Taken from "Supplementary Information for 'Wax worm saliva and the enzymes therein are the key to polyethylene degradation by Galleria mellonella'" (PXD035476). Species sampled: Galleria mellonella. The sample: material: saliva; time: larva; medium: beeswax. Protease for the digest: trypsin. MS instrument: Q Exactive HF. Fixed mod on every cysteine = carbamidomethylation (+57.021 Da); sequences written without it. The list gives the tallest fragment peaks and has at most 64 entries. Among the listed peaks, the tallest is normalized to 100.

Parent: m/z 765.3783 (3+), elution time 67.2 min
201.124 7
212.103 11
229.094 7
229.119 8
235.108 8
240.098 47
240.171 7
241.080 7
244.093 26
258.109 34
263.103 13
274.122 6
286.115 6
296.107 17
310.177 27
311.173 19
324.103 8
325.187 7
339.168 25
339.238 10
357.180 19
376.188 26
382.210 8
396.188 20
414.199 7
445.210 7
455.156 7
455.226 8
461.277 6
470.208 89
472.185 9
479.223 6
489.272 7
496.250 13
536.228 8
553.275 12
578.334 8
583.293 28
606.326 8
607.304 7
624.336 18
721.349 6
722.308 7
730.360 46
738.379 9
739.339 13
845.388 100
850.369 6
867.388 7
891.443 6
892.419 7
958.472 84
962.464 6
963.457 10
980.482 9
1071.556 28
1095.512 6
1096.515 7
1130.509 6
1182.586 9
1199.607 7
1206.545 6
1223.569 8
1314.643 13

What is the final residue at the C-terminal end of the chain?
K (lysine).

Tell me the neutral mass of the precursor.
In daltons, 2293.113, from (m/z − 1.00728) × 3.

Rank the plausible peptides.
EQVGPINNGADQLIDFICYK (99%)

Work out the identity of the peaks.
int ID-CO (201.124) | int NN (229.094) | int ID (229.119) | int DF-CO (235.108) | b2-H2O (240.098) | b2-NH3 (241.080) | int DQ (244.093) | b2 (258.109) | int DF (263.103) | int IC (274.122) | int NNG (286.115) | int CY-CO (296.107) | y2 (310.177) | int CY (324.103) | int PIN (325.187) | b3-H2O (339.168) | b3 (357.180) | int IDF (376.188) | int QVGP (382.210) | b4-H2O (396.188) | b4 (414.199) | y3 (470.208) | int LIDF (489.272) | int PINNG (496.250) | y4 (583.293) | b6-H2O (606.326) | b6-NH3 (607.304) | b6 (624.336) | b7-NH3 (721.349) | y5 (730.360) | b7 (738.379) | y6 (845.388) | b9-NH3 (892.419) | y7 (958.472) | b10-H2O (962.464) | b10-NH3 (963.457) | b10 (980.482) | y8 (1071.556) | b11 (1095.512) | b11 M+1 (1096.515) | y9-NH3 (1182.586) | y9 (1199.607) | b12-NH3 (1206.545) | b12 (1223.569) | y10 (1314.643)

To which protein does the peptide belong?
27 kDa hemolymph protein (P83632), residues 120 to 139; number of other genes with the same peptide: 1.